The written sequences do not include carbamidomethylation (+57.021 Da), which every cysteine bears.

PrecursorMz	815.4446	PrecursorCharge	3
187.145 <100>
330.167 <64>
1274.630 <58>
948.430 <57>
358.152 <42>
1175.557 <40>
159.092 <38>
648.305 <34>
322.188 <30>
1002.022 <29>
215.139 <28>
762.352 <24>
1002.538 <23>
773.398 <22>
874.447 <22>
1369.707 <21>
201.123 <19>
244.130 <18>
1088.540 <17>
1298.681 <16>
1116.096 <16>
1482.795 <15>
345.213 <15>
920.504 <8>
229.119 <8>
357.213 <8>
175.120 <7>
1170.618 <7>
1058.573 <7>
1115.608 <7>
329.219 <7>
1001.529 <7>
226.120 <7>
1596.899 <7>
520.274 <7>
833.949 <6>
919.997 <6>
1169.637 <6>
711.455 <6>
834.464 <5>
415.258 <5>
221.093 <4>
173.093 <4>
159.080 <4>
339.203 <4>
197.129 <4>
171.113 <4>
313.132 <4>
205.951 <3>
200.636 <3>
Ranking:
* TLDIYTAALLAEQNTDRPLPTK | 90%
Elemental formula: C108H178N28O36
Calculated monoisotopic mass: 2443.2959 Da
Share of listed intensity explained: 38%
Precursor neutral mass: 2443.312 Da
Residues the ladder does not order: T1-L2, T6-A7, A8-L9, Q13-D16, R17-L19, P20-K22
Fragment assignments: 187.145 = a2; 197.129 = b2-H2O; 215.139 = b2; 226.120 = int(TAA-H2O); 244.130 = int(TAA); 330.167 = b3; 345.213 = y3; 357.213 = int(TAAL); 711.455 = y6; 833.949 = y15²⁺; 919.997 = y17²⁺; 920.504 = y17²⁺ 13C; 1001.529 = y18²⁺; 1115.608 = y20²⁺; 1169.637 = y10; 1298.681 = y11; 1369.707 = y12; 1482.795 = y13

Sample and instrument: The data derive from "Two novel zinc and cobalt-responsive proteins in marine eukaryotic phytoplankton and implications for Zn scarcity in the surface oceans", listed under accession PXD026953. The sample: organism: Thalassiosira pseudonana; strain: CCMP1335; material: whole cells; treatment: cobalt added (no zinc); time: log phase; medium: EDTA-buffered trace metal seawater medium. enzyme=trypsin. The instrument was Q Exactive.